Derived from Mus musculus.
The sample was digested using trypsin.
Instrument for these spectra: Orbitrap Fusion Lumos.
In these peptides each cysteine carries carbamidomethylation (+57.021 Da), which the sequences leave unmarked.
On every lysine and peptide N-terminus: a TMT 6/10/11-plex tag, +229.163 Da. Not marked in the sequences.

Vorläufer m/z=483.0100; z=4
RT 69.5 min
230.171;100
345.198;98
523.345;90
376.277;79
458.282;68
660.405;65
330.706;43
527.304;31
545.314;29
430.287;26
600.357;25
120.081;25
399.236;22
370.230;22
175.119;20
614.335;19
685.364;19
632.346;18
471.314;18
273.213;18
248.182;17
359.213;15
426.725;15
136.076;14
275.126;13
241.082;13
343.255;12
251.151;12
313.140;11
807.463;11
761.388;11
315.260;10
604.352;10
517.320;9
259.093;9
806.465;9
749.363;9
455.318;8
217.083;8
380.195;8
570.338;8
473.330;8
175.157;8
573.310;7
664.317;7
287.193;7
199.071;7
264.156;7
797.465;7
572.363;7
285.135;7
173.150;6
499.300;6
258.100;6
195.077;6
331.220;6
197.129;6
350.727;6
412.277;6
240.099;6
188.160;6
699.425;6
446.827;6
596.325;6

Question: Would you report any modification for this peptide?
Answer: None.

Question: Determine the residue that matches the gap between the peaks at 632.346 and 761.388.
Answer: Peak-to-peak difference 129.042; matches glutamate (E), residue mass 129.043.

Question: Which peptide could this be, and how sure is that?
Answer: DLSSEEEIHHFK (very strong)

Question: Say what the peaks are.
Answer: 376.28 y1+ +K, 523.35 y2+ +F, 660.41 y3+ +H, 330.71 y3++, 797.47 y4+ +H, 399.24 y4++, 345.20 b1+ +D, 458.28 b2+ +L, 545.31 b3+ +S, 632.35 b4+ +S, 761.39 b5+ +E, 527.30 b3-H2O+, 614.34 b4-H2O+, 430.29 a2+, 517.32 a3+, 604.35 a4+, 199.07 SE-H2O internal, 217.08 SE internal, 241.08 EE-H2O internal, 251.15 IH internal, 259.09 EE internal, 275.13 HH internal, 285.14 HF internal, 380.20 EIH internal, 120.08 imm(F), 230.17 whole tag